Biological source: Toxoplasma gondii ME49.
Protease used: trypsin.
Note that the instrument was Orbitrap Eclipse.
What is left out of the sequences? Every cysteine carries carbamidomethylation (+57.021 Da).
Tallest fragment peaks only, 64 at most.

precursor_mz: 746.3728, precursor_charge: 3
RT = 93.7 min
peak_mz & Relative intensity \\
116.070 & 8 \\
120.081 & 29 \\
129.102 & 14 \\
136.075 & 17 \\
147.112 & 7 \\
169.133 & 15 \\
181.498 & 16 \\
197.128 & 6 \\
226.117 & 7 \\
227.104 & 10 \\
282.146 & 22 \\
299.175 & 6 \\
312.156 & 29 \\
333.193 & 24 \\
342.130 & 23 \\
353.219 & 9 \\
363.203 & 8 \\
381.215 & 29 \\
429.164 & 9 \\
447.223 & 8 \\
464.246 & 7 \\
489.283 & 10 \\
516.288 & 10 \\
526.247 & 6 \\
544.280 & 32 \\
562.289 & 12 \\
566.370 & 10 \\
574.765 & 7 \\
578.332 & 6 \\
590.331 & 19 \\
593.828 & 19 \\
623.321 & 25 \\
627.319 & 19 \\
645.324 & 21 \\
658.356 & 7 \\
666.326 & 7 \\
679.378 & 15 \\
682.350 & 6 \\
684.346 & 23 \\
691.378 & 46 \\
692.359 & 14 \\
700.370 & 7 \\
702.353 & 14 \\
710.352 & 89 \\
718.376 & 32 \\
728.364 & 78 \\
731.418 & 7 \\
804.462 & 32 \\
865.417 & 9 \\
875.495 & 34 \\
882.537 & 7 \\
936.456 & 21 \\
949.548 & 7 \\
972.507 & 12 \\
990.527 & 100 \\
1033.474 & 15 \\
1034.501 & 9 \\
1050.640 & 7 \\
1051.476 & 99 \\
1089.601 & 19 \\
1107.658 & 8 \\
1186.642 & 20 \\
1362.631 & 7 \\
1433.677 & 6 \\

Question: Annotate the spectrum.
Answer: 120.08 = imm F, 129.10 = y1-H2O+, 147.11 = y1+, 169.13 = int(PV-CO), 197.13 = int(PV), 227.10 = int(PE), 312.16 = int(DPV), 333.19 = y2+, 342.13 = int(PED), 429.16 = int(SPED), 489.28 = y4+, 574.77 = b10++, 590.33 = y5+, 593.83 = y11++, 623.32 = b5+, 691.38 = y6+, 710.35 = b6+, 804.46 = y7+, 875.50 = y8+, 936.46 = b8+, 972.51 = y9-H2O+, 990.53 = y9+, 1033.47 = b9-H2O+, 1051.48 = b9+, 1089.60 = y10+, 1186.64 = y11+, 1362.63 = b12+

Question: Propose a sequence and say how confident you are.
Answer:
#1 KFFAESPEDPVDALTTGVWK: 0.99

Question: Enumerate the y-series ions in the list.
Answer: y1, y2, y4, y5, y6, y7, y8, y9, y10 and y11.